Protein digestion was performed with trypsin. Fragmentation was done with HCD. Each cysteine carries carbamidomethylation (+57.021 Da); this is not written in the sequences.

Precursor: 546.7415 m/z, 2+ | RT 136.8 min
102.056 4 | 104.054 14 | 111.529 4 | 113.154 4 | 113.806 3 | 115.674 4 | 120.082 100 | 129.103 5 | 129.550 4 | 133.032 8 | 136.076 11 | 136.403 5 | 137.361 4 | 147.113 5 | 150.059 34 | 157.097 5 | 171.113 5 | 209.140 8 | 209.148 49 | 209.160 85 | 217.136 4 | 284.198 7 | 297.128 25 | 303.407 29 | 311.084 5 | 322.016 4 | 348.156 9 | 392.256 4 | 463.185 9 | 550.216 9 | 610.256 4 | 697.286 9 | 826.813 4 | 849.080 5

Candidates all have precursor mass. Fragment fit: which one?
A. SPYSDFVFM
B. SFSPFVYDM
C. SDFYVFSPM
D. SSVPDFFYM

Answer: A
Matched b and y fragment ions: 5 for A, 1 for B, 1 for C and 1 for D.

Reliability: firm, 99%
Annotation:
104.054  immonium M
120.082  immonium F
136.076  immonium Y
150.059  y1
157.097  a2
297.128  y2
348.156  b3
463.185  int(PYSD)
550.216  b5
610.256  int(PYSDF)
697.286  b6